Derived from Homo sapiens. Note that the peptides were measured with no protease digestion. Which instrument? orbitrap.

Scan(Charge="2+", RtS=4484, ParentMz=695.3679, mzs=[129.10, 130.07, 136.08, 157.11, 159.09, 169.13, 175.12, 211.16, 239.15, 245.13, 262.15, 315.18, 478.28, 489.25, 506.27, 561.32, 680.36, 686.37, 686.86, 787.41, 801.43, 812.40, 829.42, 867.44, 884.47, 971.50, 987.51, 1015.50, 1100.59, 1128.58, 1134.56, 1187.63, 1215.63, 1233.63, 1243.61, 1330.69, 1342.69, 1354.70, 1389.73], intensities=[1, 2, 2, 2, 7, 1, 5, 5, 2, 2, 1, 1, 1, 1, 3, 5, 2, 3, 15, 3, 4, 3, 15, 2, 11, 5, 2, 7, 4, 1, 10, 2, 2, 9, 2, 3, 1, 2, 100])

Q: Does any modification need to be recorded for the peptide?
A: Negative.

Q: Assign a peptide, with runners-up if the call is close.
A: RVYSPPEWISR
Reliability: high, 99%

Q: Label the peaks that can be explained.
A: 136.08 is Imm-Y, 157.11 is y1-H2O, 159.09 is Imm-W, 175.12 is y1, 239.15 is b2-NH3, 245.13 is y2-NH3, 262.15 is y2, 478.28 is a4, 489.25 is b4-NH3, 506.27 is b4, 561.32 is y4, 686.37 is p-H2O^2+, 686.86 is p-NH3^2+, 787.41 is y6, 801.43 is a7, 812.40 is b7-NH3, 829.42 is b7, 867.44 is y7-NH3, 884.47 is y7, 971.50 is y8, 987.51 is a8, 1015.50 is b8, 1100.59 is a9, 1128.58 is b9, 1134.56 is y9, 1187.63 is a10, 1215.63 is b10, 1233.63 is y10, 1389.73 is p

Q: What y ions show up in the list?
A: y1, y2, y4, y6, y7, y8, y9 and y10.

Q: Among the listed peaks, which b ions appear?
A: b4, b7, b8, b9 and b10.